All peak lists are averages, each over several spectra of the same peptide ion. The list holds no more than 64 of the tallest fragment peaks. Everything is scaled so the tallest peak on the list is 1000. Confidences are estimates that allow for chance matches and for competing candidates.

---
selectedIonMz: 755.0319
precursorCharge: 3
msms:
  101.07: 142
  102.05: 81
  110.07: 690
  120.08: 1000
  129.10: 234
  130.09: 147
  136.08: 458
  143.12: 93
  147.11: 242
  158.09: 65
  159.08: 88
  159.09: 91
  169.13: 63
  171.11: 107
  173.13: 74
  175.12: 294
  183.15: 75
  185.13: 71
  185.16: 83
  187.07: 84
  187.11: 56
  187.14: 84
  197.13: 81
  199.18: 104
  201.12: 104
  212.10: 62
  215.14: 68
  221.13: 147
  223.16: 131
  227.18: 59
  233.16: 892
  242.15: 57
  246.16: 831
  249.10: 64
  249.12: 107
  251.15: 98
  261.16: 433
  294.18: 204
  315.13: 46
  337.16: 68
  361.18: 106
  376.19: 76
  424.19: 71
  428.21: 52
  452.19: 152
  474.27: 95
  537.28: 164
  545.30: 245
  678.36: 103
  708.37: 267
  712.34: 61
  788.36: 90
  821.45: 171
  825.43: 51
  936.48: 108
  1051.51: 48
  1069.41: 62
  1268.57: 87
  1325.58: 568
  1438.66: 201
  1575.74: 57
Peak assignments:
175.12  y(1) +R
246.16  y(2) +A
361.18  y(3) +D
474.27  y(4) +L
545.30  y(5) +A
708.37  y(6) +Y
821.45  y(7) +L
936.48  y(8) +D
1051.51  y(9) +D
1268.57  y(11) +GC[+57.0215]
1325.58  y(12) +G
1438.66  y(13) +I
1575.74  y(14) +H
788.36  y(14)^2+
261.16  b(2) +IF
825.43  b(7)
158.09  y(1)-NH3
233.16  a(2)
143.12  IG-CO internal
159.08  DA-CO internal
171.11  IG internal
185.13  AL internal
187.07  DA internal
223.16  HI-CO internal
251.15  HI internal
315.13  DAQ internal
337.16  AQH internal
376.19  FID internal
428.21  IDAQ internal
452.19  DAQH internal
101.07  imm(Q)
110.07  imm(H)
120.08  imm(F)
136.08  imm(Y)
Possible peptides:
1) IFIDAQHIGGC[+57.0215]DDLYALDAR: near certain
Chemical formula: C99H151N27O32S
Calculated monoisotopic mass: 2262.0739 Da
Explained intensity: 74%
Protein: Glutaredoxin 3 (grxC, P0AC62)
Organism: Escherichia coli
Residues whose order the peaks leave open: I1-F2, I3-Q6, G10-C11

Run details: The biological material was derived from Escherichia coli. Fragmentation method: HCD.